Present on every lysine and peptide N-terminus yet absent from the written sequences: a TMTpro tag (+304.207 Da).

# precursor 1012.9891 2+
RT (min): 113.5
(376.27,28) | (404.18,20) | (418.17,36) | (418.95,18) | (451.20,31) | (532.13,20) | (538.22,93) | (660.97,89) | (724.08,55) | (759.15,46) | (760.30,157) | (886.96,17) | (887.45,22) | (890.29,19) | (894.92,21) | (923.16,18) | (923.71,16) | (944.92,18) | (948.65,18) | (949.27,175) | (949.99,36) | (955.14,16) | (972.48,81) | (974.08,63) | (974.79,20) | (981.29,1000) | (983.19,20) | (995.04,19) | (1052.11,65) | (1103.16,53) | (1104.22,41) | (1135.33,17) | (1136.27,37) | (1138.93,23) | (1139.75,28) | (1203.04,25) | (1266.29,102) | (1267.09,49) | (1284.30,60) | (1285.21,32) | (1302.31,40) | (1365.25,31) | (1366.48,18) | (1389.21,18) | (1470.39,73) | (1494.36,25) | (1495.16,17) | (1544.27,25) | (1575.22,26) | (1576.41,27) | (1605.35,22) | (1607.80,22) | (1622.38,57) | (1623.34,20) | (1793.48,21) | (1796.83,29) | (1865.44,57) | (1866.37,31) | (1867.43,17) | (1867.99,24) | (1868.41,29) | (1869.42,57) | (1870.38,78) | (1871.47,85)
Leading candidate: ILLDM[Oxidation]NDQYYNM[Oxidation]R
ID confidence: fairly confident
Explained intensity: 6%
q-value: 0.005
Assigned peaks:
(376.27,28) none | (404.18,20) none | (418.17,36) b1 | (418.95,18) none | (451.20,31) none | (532.13,20) none | (538.22,93) none | (660.97,89) none | (724.08,55) none | (759.15,46) none | (760.30,157) none | (886.96,17) none | (887.45,22) none | (890.29,19) none | (894.92,21) none | (923.16,18) none | (923.71,16) none | (944.92,18) none | (948.65,18) none | (949.27,175) none | (949.99,36) none | (955.14,16) none | (972.48,81) none | (974.08,63) none | (974.79,20) none | (981.29,1000) none | (983.19,20) none | (995.04,19) none | (1052.11,65) none | (1103.16,53) none | (1104.22,41) none | (1135.33,17) none | (1136.27,37) none | (1138.93,23) none | (1139.75,28) none | (1203.04,25) none | (1266.29,102) y9 | (1267.09,49) y9 isotope | (1284.30,60) none | (1285.21,32) none | (1302.31,40) none | (1365.25,31) none | (1366.48,18) none | (1389.21,18) none | (1470.39,73) none | (1494.36,25) y11 | (1495.16,17) none | (1544.27,25) none | (1575.22,26) none | (1576.41,27) none | (1605.35,22) none | (1607.80,22) none | (1622.38,57) none | (1623.34,20) none | (1793.48,21) none | (1796.83,29) none | (1865.44,57) none | (1866.37,31) none | (1867.43,17) none | (1867.99,24) none | (1868.41,29) none | (1869.42,57) none | (1870.38,78) none | (1871.47,85) none

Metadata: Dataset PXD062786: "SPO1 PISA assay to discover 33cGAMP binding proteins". The sample derives from Bacillus phage SPO1. The study asks which proteins in Bacillus phage SPO1-infected cell lysate bind the bacterial immune signal 3′3′-cGAMP, as part of discovering the anti-CBASS protein Acb4. Lysates were incubated with buffer, 3′3′-cGAMP or 3′3′-cGG, heated across a temperature gradient, and the soluble proteins were compared by TMT-multiplexed proteome integral solubility alteration (PISA) proteomics. Sample details: material: phage-infected cell lysate; extract: soluble protein after heat treatment (PISA); multiplexed conditions: buffer control, 3′3′-cGAMP 200 µM, 3′3′-cGG 200 µM; heat gradient 48–58 °C. Cleavage enzyme: trypsin. Instrument: Orbitrap Eclipse, CID. MS2 resolution: low (0.5 m/z tolerance).